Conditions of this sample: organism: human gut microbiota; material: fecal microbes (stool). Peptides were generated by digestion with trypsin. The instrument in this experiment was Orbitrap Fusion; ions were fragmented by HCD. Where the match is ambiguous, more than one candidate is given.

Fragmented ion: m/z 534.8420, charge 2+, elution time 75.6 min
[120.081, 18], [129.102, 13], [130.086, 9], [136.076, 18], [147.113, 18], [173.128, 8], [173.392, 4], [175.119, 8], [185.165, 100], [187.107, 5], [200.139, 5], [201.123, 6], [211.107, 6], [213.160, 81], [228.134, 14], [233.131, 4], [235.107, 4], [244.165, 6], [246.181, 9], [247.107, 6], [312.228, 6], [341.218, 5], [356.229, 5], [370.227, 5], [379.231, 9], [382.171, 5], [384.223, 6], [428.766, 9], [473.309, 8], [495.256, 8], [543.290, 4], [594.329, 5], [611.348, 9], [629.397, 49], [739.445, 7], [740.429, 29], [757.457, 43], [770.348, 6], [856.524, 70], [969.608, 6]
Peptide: VLVQGVNIVK [99%]
PTMs: none | Molecular formula: C49H89N13O13 | Share of listed intensity explained: 77% | Precursor neutral mass: 1067.669 Da | Order not fixed by the main ion series: G5-V6, N7-I8
Peak assignments: a2 = 185.165, b2 = 213.160, y8 = 856.524, y6 = 629.397, y7 = 757.457, y7-17 = 740.429, y1 = 147.113, int. VQ = 228.134, y1-18 = 129.102, y2 = 246.181, y1-17 = 130.086, y7^2 = 379.231, y8^2 = 428.766, y4 = 473.309, int. VQGV = 384.223, y9 = 969.608, b3 = 312.228, int. LVQ = 341.218, int. VQ-28 = 200.139